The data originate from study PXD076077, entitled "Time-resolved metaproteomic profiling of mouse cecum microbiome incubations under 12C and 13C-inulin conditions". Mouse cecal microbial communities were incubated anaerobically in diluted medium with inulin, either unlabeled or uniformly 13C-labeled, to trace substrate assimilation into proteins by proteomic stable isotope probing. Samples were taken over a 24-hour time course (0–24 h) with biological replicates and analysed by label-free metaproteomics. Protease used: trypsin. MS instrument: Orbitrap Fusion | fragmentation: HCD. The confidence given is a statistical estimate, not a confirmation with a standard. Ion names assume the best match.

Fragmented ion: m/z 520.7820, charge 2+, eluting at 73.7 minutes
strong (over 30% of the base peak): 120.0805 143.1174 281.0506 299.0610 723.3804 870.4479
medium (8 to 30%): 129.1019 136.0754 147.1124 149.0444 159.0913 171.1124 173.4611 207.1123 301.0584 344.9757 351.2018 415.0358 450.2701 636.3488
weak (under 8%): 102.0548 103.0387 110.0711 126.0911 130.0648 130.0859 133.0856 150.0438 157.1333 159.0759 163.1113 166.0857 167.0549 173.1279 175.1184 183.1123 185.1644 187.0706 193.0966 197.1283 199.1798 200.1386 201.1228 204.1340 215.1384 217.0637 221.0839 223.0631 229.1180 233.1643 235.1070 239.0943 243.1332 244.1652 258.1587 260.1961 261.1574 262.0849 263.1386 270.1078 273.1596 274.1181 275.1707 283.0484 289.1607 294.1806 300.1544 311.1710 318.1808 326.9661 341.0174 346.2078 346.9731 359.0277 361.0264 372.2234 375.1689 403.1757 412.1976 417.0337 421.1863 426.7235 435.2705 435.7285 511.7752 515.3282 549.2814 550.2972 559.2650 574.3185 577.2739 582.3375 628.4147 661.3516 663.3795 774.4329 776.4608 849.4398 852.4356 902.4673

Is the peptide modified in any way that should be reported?
No, none to report.

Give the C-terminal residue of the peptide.
Lysine, K.

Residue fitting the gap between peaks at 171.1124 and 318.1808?
With a residue mass of 147.0684, phenylalanine (F) matches the gap of 147.0684.

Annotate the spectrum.
y1 +K: 147.1124
y2 +F: 294.1806
y3 +G: 351.2018
y4 +V: 450.2701
y5 +W: 636.3488
y6 +S: 723.3804
y7 +F: 870.4479
y7++: 435.7285
b2 +GI: 171.1124
b3 +F: 318.1808
y1-H2O: 129.1019
y1-NH3: 130.0859
y7-H2O: 852.4356
y7-H2O++: 426.7235
a2: 143.1174
precursor-H2O++: 511.7752
int. FS-CO: 207.1123
int. IF-CO: 233.1643
int. FS: 235.1070
int. IF: 261.1574
int. SW: 274.1181
int. FSW-H2O: 403.1757
int. FSW: 421.1863
Imm-F: 120.0805
Imm-W: 159.0913

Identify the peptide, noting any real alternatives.
  GIFSWVGFK | 0.98

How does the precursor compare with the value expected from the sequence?
Calculation gives m/z 520.7818, hence an error of +0.3 ppm.

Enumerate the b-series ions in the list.
b2 and b3.

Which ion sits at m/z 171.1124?
m/z 171.1124 corresponds to b2, i.e. the first 2 residues (GI), charge 1+.

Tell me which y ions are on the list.
y1, y2, y3, y4, y5, y6 and y7.